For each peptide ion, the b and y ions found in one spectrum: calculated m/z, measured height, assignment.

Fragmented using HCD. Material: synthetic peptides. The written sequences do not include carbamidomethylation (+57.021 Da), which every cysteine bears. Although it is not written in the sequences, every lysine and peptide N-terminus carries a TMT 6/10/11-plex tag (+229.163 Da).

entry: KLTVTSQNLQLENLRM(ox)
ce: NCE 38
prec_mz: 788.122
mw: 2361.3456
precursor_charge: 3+
# mass	INTENSITY	Annotation
166.053	100	y1
294.218	160	b1^2+
322.154	30	y2
350.760	220	b2^2+
401.284	959	b3^2+
435.238	30	y3
450.818	509	b4^2+
501.342	619	b5^2+
544.858	410	b6^2+
549.281	70	y4
587.428	200	b1
608.887	579	b7^2+
665.908	999	b8^2+
678.324	90	y5
722.450	290	b9^2+
786.480	200	b10^2+
791.408	110	y6
801.560	160	b3
843.022	40	b11^2+
900.628	120	b4
907.543	60	b12^2+
919.467	90	y7
964.565	20	b13^2+
1001.676	80	b5
1021.107	40	b14^2+
1032.551	30	y8
1088.708	70	b6
1216.767	40	b7
1330.809	70	b8
1443.894	20	b9

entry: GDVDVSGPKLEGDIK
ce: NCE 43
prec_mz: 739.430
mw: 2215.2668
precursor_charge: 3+
# mass	INTENSITY	Annotation
287.192	120	b1
376.276	440	y1
402.219	829	b2
489.360	559	y2
501.287	130	b3
604.387	40	y3
616.314	999	b4
657.377	80	b9^2+
661.408	150	y4
679.426	40	y8^2+
707.937	40	y9^2+
713.919	20	b10^2+
715.382	150	b5
751.453	20	y10^2+
778.440	20	b11^2+
790.451	100	y5
800.987	30	y11^2+
802.414	110	b6
806.951	10	b12^2+
859.436	90	b7
864.464	90	b13^2+
903.535	60	y6
956.489	10	b8

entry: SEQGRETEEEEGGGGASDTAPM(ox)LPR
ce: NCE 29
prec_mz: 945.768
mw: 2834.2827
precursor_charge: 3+
# mass	INTENSITY	Annotation
175.119	150	y1
272.172	230	y2
317.202	80	b1
385.256	40	y3
394.217	40	b5^2+
446.245	190	b2
573.783	190	b8^2+
629.344	180	y5
638.304	150	b9^2+
700.381	80	y6
702.826	280	b10^2+
767.347	420	b11^2+
795.858	140	b12^2+
801.429	310	y7
824.368	110	b13^2+
852.879	150	b14^2+
881.390	250	b15^2+
916.456	70	y8
916.908	230	b16^2+
960.418	120	y19^2+
1017.938	999	b18^2+
1068.462	150	b19^2+
1074.525	50	y10
1103.980	390	b20^2+
1131.501	90	y22^2+
1188.568	80	y12
1195.530	80	y23^2+
1226.024	70	b22^2+
1245.589	90	y13
1302.611	170	y14
1331.093	70	b24^2+
1404.644	60	b10
1431.653	60	y15
1560.696	50	y16

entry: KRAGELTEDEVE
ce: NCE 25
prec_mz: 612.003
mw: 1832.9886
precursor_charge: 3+
# mass	INTENSITY	Annotation
148.060	333	y1
247.129	185	y2
607.885	25	b7^2+
672.406	49	b8^2+
729.919	197	b9^2+
794.441	999	b10^2+
843.975	419	b11^2+

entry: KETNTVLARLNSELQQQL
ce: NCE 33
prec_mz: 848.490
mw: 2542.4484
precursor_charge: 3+
# mass	INTENSITY	Annotation
132.102	105	y1
260.160	231	y2
294.218	32	b1^2+
358.739	116	b2^2+
388.219	84	y3
409.263	74	b3^2+
466.284	137	b4^2+
516.808	273	b5^2+
566.342	273	b6^2+
587.428	53	b1
622.884	179	b7^2+
629.362	21	y5
658.403	74	b8^2+
716.471	53	b2
736.453	137	b9^2+
756.431	200	y13^2+
792.995	53	b10^2+
817.518	11	b3
850.017	126	b11^2+
893.533	53	b12^2+
931.561	11	b4
958.054	725	b13^2+
1014.596	599	b14^2+
1032.609	11	b5
1078.626	999	b15^2+
1131.677	21	b6
1142.655	452	b16^2+
1206.684	32	b17^2+
1244.761	11	b7
1299.702	21	y11
1412.786	21	y12

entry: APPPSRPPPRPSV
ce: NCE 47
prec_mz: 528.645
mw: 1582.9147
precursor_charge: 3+
# mass	INTENSITY	Annotation
205.118	40	y2
301.207	999	b1
302.171	100	y3
326.692	30	y6^2+
375.219	20	y7^2+
398.260	250	b2
418.253	140	b6^2+
458.272	20	y4
466.779	40	b7^2+
545.312	20	y10^2+
555.325	90	y5
563.832	20	b9^2+
593.838	40	y11^2+
642.365	60	y12^2+
652.378	150	y6
679.398	10	b5
749.430	280	y7
1186.669	10	y11

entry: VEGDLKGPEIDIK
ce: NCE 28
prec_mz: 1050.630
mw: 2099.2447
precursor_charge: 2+
# mass	INTENSITY	Annotation
329.239	150	b1
376.276	410	y1
458.281	150	b2
489.360	999	y2
515.303	50	b3
550.839	20	b6^2+
579.350	20	b7^2+
604.387	160	y3
630.330	490	b4
679.426	90	y8^2+
692.398	110	b9^2+
717.471	120	y4
735.968	639	y9^2+
743.414	90	b5
748.940	50	b10^2+
793.482	40	y10^2+
806.453	470	b11^2+
821.993	190	y11^2+
846.513	20	y5
862.995	80	b12^2+
886.514	160	y12^2+
943.566	190	y6
1000.588	460	y7
1100.672	350	b6
1157.693	170	b7
1357.846	110	y8
1383.788	160	b9
1470.930	230	y9
1496.872	90	b10
1611.899	599	b11
1642.978	90	y11
1724.984	100	b12
1772.021	70	y12

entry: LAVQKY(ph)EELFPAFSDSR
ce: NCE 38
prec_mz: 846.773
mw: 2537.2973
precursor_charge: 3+
# mass	INTENSITY	Annotation
175.119	100	y1
262.151	999	y2
343.254	200	b1
377.178	30	y3
390.188	10	y7^2+
414.291	200	b2
464.210	40	y4
499.842	70	b5^2+
513.360	120	b3
611.278	40	y5
621.357	30	b6^2+
641.418	60	b4
682.315	30	y6
685.878	70	b7^2+
750.399	230	b8^2+
779.368	300	y7
806.941	180	b9^2+
880.475	130	b10^2+
926.437	90	y8
949.450	10	y13^2+
964.520	20	b12^2+
1039.521	50	y9
1063.014	20	y15^2+
1098.532	30	y16^2+
1139.084	20	b15^2+
1168.563	30	y10
1182.600	20	b16^2+
1297.606	20	y11
1540.636	10	y12

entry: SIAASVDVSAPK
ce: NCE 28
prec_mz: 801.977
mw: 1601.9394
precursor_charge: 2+
# mass	INTENSITY	Annotation
317.202	165	b1
376.276	55	y1
430.286	220	b2
473.328	999	y2
501.323	252	b3
544.366	209	y3
572.361	263	b4
631.398	274	y4
659.393	187	b5
730.466	373	y5
758.461	154	b6
845.493	198	y6
873.488	439	b7
944.561	88	y7
972.556	187	b8
1031.593	154	y8
1059.588	143	b9
1102.631	121	y9
1130.625	198	b10
1173.668	121	y10
1286.752	44	y11

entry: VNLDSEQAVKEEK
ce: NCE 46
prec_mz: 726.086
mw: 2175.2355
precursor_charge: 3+
# mass	INTENSITY	Annotation
329.239	769	b1
376.276	609	y1
443.282	909	b2
496.313	70	y4^2+
505.318	380	y2
556.366	270	b3
634.361	400	y3
645.395	40	y7^2+
671.393	999	b4
753.432	50	y9^2+
758.425	290	b5
887.467	370	b6
991.619	110	y4
1015.526	300	b7
1086.563	200	b8
1090.687	50	y5
1185.631	80	b9